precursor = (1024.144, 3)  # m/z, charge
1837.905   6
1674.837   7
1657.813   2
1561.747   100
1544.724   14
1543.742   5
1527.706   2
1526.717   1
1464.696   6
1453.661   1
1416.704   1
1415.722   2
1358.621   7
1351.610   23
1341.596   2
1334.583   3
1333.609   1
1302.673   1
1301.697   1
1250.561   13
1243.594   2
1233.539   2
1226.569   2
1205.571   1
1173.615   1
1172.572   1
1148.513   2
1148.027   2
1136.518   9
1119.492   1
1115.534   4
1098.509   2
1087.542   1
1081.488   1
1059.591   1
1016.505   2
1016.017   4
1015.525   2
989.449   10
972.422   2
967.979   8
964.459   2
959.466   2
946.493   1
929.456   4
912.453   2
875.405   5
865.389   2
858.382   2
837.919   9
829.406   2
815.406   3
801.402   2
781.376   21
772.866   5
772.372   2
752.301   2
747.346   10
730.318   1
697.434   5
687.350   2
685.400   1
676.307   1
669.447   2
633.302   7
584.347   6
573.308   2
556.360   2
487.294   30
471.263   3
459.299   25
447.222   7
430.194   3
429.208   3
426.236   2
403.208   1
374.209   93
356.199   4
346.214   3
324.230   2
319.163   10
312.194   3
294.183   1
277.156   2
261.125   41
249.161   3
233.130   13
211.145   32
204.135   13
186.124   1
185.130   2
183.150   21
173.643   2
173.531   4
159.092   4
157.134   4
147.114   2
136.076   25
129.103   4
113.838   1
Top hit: ALYDAELSQM(ox)QTHISDTSVVLSM(ox)DNNR, 35% or anything else, 65%
Precursor neutral mass: 3069.410 Da
Annotation: 136.076 [Imm-Y]; 157.134 [a2]; 185.130 [b2]; 403.208 [y3]; 752.301 [y6]; 865.389 [y7]; 964.459 [y8]; 1148.027 [y20++]; 1453.661 [y13]

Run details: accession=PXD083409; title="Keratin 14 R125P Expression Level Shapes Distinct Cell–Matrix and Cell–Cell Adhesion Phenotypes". Sample source (organism): Homo sapiens. Experimental condition: material: integrin adhesion complexes from keratinocytes; time: 72 h culture; extract: DTBP-crosslinked integrin adhesion complex isolation, in-gel trypsin digestion. Proteolysis: trypsin. Instrument = Q Exactive HF.